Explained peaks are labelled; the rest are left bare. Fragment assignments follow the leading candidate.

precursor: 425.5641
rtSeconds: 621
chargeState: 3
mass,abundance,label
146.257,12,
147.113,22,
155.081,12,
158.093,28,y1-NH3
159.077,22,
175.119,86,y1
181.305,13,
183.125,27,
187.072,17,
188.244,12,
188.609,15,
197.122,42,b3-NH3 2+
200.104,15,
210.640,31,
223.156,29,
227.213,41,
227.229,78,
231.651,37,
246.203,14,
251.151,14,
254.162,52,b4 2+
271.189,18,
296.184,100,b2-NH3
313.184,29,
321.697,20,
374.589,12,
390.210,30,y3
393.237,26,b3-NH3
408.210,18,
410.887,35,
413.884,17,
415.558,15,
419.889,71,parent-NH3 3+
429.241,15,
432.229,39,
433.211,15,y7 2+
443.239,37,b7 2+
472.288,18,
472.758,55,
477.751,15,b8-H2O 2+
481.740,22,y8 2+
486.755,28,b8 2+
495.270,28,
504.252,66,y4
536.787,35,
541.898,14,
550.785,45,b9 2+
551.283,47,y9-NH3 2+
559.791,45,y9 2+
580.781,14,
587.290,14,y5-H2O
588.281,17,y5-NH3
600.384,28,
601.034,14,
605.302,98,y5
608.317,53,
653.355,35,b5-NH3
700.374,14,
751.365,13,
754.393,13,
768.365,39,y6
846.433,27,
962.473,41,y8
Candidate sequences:
1. RRPPYTNSQR (high)
Formula: C53H87N21O16 | Calculated monoisotopic mass: 1273.6640 Da | Explained intensity: 51% | Protein: Y-box-binding protein 1 (ybx1, B5DE31) | Taxon: Danio rerio | Neutral mass: 1273.670 Da | Peptide ends: one end was not made by the enzyme

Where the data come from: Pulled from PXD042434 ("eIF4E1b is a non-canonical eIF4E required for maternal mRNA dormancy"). The sample material stems from Danio rerio. The sample was digested using trypsin. Tandem mass spectra were obtained by HCD.